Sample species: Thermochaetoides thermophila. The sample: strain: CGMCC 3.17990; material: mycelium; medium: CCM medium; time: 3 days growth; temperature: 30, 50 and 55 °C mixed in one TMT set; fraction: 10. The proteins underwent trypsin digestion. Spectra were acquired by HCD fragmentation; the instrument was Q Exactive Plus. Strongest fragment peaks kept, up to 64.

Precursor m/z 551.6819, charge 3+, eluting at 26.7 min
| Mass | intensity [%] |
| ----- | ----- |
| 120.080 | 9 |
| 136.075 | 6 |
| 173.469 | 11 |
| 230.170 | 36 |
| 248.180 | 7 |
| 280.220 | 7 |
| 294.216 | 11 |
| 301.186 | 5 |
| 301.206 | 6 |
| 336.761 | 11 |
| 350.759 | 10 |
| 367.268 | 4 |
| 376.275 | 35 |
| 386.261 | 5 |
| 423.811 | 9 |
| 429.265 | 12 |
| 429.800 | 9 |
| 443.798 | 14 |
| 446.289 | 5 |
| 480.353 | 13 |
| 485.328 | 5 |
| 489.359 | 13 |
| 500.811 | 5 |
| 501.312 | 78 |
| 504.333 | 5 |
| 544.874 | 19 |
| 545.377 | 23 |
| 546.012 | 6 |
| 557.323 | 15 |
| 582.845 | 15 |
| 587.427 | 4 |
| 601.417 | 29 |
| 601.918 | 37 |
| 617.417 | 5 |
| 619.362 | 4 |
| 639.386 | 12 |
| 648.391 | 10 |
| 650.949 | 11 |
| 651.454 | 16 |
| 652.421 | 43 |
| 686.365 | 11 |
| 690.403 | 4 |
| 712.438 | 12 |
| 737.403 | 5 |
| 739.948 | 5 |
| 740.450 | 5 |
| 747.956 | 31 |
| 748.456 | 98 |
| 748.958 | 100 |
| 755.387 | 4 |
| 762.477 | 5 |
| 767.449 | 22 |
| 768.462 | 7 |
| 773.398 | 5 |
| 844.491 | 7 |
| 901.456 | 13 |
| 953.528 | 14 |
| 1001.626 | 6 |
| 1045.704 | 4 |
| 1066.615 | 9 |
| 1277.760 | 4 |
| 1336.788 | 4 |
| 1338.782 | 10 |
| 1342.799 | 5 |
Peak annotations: 376.275 y1 | 489.359 y2 | 652.421 y3 | 767.449 y4 | 953.528 y5 | 1066.615 y6 | 587.427 b1 | 294.216 b1^2 | 350.759 b2^2 | 443.798 b3^2 | 1001.626 b4 | 501.312 b4^2 | 582.845 b5^2 | 1277.760 b6 | 639.386 b6^2 | 546.012 prec-17^3 | 136.075 imm. Y | 230.170 cleaved tag
Sequence: (tmt)-K(tmt)LWDYIK(tmt) - 99%
Molecular formula: C72[13C]12H132N13[15N]3O17; Backbone bonds with an ion: 6 of 6; Protein match: DM2 domain-containing protein (CTHT_0000310, G0RXT4); Protein positions: 188-194; Observed mass: 1652.024 Da; Residues whose order the peaks leave open: none